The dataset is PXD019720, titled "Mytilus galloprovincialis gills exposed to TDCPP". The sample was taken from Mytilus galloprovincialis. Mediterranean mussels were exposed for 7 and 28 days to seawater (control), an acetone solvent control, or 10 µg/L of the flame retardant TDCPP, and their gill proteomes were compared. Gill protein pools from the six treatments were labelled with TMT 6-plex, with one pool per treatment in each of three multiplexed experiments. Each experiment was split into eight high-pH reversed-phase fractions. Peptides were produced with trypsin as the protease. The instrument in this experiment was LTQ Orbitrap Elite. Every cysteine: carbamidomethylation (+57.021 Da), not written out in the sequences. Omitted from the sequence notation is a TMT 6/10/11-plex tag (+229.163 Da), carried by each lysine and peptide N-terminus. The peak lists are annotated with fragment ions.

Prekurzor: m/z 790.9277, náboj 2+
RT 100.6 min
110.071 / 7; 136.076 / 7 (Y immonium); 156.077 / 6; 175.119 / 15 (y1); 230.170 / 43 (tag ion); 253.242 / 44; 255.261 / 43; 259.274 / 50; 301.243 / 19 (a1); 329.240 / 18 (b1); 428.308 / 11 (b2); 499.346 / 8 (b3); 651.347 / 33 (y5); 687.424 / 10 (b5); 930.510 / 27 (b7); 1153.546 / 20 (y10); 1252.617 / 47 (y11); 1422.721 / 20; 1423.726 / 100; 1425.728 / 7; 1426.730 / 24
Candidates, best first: {"VVASTQDIYAER": 0.99}
Mods: only the fixed ones
Monoisotopic mass: 1579.8409 Da
Explained intensity: 46%
Bond coverage: 6 of 11
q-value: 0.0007
Protein: Coatomer subunit gamma (MGAL_10B001934, A0A8B6BSR2)
Residues: 605-616